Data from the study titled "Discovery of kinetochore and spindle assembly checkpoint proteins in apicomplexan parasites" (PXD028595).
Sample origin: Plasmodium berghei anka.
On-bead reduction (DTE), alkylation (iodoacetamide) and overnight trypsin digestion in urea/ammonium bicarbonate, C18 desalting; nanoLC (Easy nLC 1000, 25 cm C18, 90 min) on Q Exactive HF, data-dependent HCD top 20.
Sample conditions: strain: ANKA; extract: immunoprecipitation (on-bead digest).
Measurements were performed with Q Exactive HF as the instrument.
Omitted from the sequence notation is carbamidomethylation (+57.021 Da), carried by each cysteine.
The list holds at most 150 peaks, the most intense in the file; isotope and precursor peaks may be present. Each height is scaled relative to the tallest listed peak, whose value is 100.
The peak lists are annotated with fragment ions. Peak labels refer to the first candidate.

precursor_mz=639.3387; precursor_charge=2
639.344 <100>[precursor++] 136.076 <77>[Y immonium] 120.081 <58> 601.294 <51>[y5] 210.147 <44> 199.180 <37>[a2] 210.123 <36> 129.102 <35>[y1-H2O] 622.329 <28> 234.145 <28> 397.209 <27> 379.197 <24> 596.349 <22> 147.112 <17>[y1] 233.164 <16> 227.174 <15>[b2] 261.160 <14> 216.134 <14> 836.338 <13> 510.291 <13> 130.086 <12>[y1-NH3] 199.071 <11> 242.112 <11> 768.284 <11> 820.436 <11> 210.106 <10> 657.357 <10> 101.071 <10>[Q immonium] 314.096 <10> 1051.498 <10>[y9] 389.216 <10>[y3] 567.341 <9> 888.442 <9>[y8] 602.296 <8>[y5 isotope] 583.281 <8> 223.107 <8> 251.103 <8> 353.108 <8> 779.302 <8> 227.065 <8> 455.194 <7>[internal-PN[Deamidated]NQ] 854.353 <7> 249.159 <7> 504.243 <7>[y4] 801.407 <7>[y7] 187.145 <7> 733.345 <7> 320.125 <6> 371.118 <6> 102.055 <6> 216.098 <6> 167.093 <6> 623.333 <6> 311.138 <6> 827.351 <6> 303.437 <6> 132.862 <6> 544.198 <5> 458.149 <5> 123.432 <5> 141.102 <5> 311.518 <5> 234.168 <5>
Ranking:
  ILYSSIPN[Deamidated]NQK, 95%
PTMs: deamidation on N8
Formula: C57H92N14O19
Theoretical neutral mass: 1276.6663 Da
Error: -2.7 ppm
Intensity explained: 41%
Bonds covered: 7 of 10
Neutral mass: 1276.663 Da
Order taken from the database: S5-I6, N9-Q10